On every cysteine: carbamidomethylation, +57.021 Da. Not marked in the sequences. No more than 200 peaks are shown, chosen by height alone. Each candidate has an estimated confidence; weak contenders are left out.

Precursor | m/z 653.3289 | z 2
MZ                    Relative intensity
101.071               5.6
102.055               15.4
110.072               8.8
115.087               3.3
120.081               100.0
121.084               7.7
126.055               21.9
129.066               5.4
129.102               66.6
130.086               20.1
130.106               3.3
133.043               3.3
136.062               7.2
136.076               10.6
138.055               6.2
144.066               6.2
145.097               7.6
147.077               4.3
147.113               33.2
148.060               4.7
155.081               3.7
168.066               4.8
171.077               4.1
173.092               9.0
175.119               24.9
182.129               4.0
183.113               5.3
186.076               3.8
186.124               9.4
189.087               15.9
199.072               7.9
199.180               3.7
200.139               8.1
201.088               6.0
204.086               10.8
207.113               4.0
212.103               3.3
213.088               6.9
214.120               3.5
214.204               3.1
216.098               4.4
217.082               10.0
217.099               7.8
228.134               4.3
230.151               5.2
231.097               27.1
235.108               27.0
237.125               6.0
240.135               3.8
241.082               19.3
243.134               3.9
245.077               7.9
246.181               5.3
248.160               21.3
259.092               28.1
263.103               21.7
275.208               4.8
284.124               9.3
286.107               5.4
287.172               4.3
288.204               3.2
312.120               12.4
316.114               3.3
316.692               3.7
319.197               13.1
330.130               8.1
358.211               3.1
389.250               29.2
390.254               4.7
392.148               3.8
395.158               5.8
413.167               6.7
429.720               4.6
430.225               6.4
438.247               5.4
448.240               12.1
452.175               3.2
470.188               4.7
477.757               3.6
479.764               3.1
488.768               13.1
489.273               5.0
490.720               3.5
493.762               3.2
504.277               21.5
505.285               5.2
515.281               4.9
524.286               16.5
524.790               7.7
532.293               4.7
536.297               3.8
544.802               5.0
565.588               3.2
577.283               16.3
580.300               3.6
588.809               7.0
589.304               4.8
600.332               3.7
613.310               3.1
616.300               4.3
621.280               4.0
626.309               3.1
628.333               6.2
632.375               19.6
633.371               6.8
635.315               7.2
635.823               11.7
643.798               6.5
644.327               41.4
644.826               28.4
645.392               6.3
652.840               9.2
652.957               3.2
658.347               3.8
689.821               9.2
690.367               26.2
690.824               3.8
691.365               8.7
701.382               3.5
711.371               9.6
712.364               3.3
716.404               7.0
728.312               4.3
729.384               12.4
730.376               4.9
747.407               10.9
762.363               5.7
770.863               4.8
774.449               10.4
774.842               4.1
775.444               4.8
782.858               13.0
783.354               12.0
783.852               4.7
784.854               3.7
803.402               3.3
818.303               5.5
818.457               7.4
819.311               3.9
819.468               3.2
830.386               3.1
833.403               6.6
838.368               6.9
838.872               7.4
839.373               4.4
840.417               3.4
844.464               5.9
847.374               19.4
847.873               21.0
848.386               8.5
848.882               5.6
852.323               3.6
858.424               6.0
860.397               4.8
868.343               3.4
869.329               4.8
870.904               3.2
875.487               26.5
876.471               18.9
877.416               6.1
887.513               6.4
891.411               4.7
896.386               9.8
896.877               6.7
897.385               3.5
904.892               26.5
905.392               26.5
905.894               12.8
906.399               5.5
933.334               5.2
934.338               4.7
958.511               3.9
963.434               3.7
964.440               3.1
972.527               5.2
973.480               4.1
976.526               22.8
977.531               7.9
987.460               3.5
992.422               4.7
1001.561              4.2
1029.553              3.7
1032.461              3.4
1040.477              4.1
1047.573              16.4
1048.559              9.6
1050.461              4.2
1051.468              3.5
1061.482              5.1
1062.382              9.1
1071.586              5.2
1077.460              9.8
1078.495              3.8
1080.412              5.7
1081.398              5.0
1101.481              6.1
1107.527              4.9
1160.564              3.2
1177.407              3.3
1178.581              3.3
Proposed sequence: EEATGKLEEATK
Confidence in the match: 99%
Other contenders: none
Mods: none
Elemental formula: C54H92N14O23
Theoretical neutral mass: 1304.6460 Da
Explained intensity: 35%
Bond coverage: 11 of 11
Source protein: Tropomyosin (DPMN_114642, A0A9D4QRY0)
Position in protein: 107-118
Annotation:
m/z 102.055: a1
m/z 129.102: y1-H2O
m/z 130.086: y1-NH3
m/z 130.106: y1-H2O 13C
m/z 147.113: y1
m/z 230.151: y2-H2O
m/z 231.097: a2
m/z 241.082: b2-H2O
m/z 248.160: y2
m/z 259.092: b2
m/z 287.172: int TGK
m/z 312.120: b3-H2O
m/z 319.197: y3
m/z 330.130: b3
m/z 358.211: int ATGK
m/z 413.167: b4-H2O
m/z 430.225: y4-H2O
m/z 438.247: y8^2
m/z 448.240: y4
m/z 470.188: b5-H2O
m/z 479.764: y9-H2O^2
m/z 488.768: y9^2
m/z 489.273: y9^2 13C
m/z 515.281: y10-H2O^2
m/z 524.286: y10^2
m/z 524.790: y10^2 13C
m/z 577.283: y5
m/z 580.300: y11-NH3^2
m/z 588.809: y11^2
m/z 616.300: b6
m/z 644.327: prec-H2O^2
m/z 644.826: prec-H2O^2 13C
m/z 690.367: y6
m/z 691.365: y6 13C
m/z 701.382: a7
m/z 711.371: b7-H2O
m/z 729.384: b7
m/z 818.457: y7
m/z 840.417: b8-H2O
m/z 858.424: b8
m/z 875.487: y8
m/z 958.511: y9-H2O
m/z 976.526: y9
m/z 977.531: y9 13C
m/z 987.460: b9
m/z 1029.553: y10-H2O
m/z 1047.573: y10

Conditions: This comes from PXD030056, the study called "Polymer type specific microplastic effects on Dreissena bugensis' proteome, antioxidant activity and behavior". Species sampled: Dreissena rostriformis bugensis. Recorded for this sample: material: digestive gland. Peptides were generated by digestion with trypsin. The mass spectrometer used for acquisition was Q Exactive HF-X.